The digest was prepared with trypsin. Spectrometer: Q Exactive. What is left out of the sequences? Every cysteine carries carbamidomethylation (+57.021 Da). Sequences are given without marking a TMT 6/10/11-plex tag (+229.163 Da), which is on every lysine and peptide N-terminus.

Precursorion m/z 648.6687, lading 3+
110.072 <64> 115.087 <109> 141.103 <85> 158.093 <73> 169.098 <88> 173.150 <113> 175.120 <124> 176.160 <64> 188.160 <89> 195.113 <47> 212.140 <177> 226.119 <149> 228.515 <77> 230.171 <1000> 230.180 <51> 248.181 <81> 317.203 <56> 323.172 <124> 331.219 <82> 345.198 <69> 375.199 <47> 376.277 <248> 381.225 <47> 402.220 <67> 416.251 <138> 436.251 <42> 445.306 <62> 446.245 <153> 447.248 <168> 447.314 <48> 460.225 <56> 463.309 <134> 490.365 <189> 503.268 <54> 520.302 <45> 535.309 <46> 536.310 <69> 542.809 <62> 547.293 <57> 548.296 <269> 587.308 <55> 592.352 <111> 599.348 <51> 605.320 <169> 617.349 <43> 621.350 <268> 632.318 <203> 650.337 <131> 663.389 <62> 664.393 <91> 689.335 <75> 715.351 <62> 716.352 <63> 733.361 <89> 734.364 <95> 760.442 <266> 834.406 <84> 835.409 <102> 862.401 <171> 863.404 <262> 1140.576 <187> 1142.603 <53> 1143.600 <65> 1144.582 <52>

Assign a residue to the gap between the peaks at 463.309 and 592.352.
It works out to 129.043, which fits glutamate (E) (residue mass 129.043).

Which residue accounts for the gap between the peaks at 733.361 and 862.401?
Observed 129.040, residue mass 129.043, matched to glutamate (E).

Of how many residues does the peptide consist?
14 residues long.

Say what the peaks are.
cleaved tag 230.171
b1 317.203
internal PPQ 323.172
y1 376.277
b2 446.245
y2 463.309
b3 503.268
y3 592.352
y4 663.389
b5-18 715.351
b5 733.361
y5 760.442
a6 834.406
b6 862.401

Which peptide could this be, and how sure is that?
* SEGETEPPQPAESK | 0.99

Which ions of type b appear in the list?
b1, b2, b3, b5 and b6.